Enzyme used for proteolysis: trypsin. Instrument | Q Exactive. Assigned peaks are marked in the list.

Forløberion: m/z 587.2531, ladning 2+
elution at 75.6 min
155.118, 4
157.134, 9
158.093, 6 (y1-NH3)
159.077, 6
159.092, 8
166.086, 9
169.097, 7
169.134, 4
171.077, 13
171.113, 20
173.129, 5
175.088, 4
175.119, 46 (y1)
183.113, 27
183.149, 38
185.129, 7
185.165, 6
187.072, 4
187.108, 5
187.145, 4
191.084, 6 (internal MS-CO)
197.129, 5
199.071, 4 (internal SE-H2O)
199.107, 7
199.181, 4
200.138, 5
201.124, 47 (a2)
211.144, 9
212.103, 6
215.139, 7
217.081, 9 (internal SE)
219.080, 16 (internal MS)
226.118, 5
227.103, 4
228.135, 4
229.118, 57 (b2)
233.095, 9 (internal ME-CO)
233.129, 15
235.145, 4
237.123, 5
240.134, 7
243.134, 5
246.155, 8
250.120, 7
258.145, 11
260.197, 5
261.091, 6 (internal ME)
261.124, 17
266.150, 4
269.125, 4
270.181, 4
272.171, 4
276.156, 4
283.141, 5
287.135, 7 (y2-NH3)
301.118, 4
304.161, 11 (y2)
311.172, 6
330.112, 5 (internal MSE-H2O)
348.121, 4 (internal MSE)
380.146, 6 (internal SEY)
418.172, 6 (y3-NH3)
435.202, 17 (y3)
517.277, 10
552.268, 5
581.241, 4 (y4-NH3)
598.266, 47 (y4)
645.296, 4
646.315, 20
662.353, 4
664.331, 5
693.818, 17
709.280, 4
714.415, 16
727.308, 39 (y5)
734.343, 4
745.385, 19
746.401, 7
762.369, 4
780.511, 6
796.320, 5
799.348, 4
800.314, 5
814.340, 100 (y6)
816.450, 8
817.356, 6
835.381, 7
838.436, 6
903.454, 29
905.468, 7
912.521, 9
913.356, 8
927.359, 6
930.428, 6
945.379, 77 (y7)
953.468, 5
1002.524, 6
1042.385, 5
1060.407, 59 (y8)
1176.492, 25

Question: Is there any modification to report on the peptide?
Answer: No, none.

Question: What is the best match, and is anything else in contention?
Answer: LDMSEYMER
Probability: 0.99

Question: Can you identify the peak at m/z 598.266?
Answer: m/z 598.266 corresponds to y4, i.e. the last 4 residues (YMER), charge 1+.

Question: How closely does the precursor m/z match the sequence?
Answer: Calculation gives m/z 587.2494, hence an error of +6.3 ppm.